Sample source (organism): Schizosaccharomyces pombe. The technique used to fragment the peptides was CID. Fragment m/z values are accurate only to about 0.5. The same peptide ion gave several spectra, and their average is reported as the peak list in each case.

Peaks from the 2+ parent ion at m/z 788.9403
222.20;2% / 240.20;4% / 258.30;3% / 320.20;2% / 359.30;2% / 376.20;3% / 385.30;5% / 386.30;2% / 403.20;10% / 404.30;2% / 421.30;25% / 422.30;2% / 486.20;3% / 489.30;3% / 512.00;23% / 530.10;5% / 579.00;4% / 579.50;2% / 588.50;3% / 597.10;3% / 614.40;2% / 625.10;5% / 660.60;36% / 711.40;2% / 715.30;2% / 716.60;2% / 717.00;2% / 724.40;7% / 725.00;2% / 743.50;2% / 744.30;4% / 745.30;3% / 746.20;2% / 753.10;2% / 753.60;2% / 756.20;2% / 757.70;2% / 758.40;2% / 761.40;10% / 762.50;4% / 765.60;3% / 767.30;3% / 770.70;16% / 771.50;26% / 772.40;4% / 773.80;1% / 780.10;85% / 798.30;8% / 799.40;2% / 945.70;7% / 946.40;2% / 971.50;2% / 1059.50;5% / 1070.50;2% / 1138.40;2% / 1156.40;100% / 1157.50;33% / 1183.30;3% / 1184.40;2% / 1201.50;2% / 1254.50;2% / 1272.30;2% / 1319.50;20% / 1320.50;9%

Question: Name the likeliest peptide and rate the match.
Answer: EKYPNFPIVLATGK (confidence 99%)

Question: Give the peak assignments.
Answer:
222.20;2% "unknown" / 240.20;4% "unknown" / 258.30;3% "unknown" / 320.20;2% "unknown" / 359.30;2% "unknown" / 376.20;3% "y4" / 385.30;5% "unknown" / 386.30;2% "unknown" / 403.20;10% "b3-H2O" / 404.30;2% "b3-H2O+i" / 421.30;25% "b3" / 422.30;2% "b3+i" / 486.20;3% "unknown" / 489.30;3% "y5" / 512.00;23% "unknown" / 530.10;5% "y10²⁺" / 579.00;4% "unknown" / 579.50;2% "unknown" / 588.50;3% "unknown" / 597.10;3% "unknown" / 614.40;2% "unknown" / 625.10;5% "unknown" / 660.60;36% "y12²⁺" / 711.40;2% "unknown" / 715.30;2% "unknown" / 716.60;2% "unknown" / 717.00;2% "unknown" / 724.40;7% "y13²⁺" / 725.00;2% "unknown" / 743.50;2% "unknown" / 744.30;4% "unknown" / 745.30;3% "unknown" / 746.20;2% "unknown" / 753.10;2% "unknown" / 753.60;2% "unknown" / 756.20;2% "unknown" / 757.70;2% "unknown" / 758.40;2% "unknown" / 761.40;10% "b6-H2O" / 762.50;4% "b6-H2O+i" / 765.60;3% "unknown" / 767.30;3% "unknown" / 770.70;16% "unknown" / 771.50;26% "unknown" / 772.40;4% "unknown" / 773.80;1% "unknown" / 780.10;85% "prec-H2O²⁺" / 798.30;8% "y8" / 799.40;2% "y8+i" / 945.70;7% "unknown" / 946.40;2% "unknown" / 971.50;2% "unknown" / 1059.50;5% "y10" / 1070.50;2% "b9-H2O" / 1138.40;2% "y11-H2O" / 1156.40;100% "y11" / 1157.50;33% "y11+i" / 1183.30;3% "unknown" / 1184.40;2% "unknown" / 1201.50;2% "b10" / 1254.50;2% "unknown" / 1272.30;2% "unknown" / 1319.50;20% "y12" / 1320.50;9% "y12+i"

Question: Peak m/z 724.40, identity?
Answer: The peak at m/z 724.40 is assigned to y13²⁺, which represents the last 13 residues (KYPNFPIVLATGK), charge 2+.